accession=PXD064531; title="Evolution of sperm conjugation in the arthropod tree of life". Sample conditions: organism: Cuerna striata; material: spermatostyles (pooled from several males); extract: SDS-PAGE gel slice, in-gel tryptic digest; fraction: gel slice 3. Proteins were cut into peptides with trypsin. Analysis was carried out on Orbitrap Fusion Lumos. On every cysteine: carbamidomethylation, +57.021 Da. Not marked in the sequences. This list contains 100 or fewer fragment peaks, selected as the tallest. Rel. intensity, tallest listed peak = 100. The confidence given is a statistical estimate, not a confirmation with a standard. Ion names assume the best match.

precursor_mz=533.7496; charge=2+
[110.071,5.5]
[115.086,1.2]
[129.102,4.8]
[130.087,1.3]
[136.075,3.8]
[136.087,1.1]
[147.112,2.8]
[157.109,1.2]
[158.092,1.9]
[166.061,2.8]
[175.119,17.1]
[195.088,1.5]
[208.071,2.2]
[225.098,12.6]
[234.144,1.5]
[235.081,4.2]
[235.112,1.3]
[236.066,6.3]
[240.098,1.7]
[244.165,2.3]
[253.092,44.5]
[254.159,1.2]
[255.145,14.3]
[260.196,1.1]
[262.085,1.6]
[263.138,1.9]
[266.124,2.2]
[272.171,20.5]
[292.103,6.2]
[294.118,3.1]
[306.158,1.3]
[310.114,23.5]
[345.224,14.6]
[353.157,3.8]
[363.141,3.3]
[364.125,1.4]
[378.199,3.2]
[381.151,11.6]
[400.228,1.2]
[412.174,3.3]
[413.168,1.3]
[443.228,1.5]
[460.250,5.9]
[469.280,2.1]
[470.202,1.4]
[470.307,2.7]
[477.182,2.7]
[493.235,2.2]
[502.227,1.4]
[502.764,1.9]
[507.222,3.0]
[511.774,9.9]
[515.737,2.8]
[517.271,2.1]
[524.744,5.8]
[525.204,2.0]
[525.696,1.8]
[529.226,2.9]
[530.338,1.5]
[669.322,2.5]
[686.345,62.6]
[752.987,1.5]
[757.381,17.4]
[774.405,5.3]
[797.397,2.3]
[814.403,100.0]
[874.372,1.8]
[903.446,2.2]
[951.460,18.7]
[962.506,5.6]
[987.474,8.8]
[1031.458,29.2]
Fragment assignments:
ion	m/z
H immonium	110.07
y1-H2O	157.11
y1-NH3	158.09
y1	175.12
internal HG	195.09
a2	225.10
b2-H2O	235.08
b2	253.09
internal HGA	266.12
b3-H2O	292.10
b3	310.11
y3	345.22
a4	353.16
b4-H2O	363.14
b4	381.15
internal APED	413.17
y4-NH3	443.23
y4	460.25
p-H2O++	524.74
y6-NH3	669.32
y6	686.35
y7	757.38
y8	814.40
b9-H2O	874.37
y9	951.46
Peptide matches:
- DHGAPEDAVR	very strong, 99%
Calculated mass: 1065.4839 Da
Error: +0.7 ppm
Intensity explained: 67%
Cleavages seen: 7 of 9
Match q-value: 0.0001
Source protein: Superoxide dismutase copper/zinc binding domain-containing protein (g.35013, A0A1B6FBH4)
Position in protein: 34-43